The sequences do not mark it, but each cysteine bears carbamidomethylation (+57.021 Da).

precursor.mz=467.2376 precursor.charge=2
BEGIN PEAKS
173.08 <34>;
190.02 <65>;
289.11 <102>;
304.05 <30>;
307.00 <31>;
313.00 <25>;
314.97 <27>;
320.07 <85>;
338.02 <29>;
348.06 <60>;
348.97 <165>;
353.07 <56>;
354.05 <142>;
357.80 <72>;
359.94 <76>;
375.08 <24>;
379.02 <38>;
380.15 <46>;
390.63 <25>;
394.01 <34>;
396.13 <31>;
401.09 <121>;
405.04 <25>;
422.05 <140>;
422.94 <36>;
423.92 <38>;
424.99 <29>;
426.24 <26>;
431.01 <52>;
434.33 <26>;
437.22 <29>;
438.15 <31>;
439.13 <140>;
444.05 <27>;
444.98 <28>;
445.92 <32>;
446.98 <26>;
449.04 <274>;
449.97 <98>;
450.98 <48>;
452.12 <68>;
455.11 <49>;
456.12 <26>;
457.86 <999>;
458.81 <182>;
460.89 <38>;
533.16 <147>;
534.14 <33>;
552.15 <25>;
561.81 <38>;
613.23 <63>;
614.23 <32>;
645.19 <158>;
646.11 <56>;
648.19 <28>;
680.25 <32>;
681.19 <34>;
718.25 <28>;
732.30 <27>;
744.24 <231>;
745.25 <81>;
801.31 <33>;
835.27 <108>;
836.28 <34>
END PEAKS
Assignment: IATDPFVGN, 0.95
Formula: C42H64N10O14
Calculated monoisotopic mass: 932.4603 Da
Explained intensity: 41%
Bonds covered: 5 of 8
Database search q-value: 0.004
Source protein: Elongation factor G (fusA, P0A6N0)
Location: 324-332
Species: Escherichia coli
Termini: one end was not made by the enzyme
Stretches of unproven order: I1-T3, P5-F6
Identified fragments: 190.02 = y(2)+, 289.11 = y(3)+, 401.09 = b(4)+, 457.86 = p-H2O++, 533.16 = y(5)+, 534.14 = y(5)+ isotope, 645.19 = b(6)+, 646.11 = b(6)+ isotope, 648.19 = y(6)+, 744.24 = b(7)+, 745.25 = b(7)+ isotope, 801.31 = b(8)+

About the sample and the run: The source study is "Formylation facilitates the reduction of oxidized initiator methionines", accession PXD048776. The sample was sourced from Escherichia coli. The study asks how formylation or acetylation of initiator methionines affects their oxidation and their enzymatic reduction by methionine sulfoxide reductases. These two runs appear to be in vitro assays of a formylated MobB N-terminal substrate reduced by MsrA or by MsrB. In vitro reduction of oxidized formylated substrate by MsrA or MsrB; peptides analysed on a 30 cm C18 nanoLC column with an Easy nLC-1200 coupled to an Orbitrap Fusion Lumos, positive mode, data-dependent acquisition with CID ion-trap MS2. Recorded for this sample: method: C18 nanoLC, Orbitrap Fusion Lumos, positive mode, DDA CID. Digestion of the proteins employed trypsin. Ions fragmented via CID. Expect fragment mass errors of up to 0.5 m/z.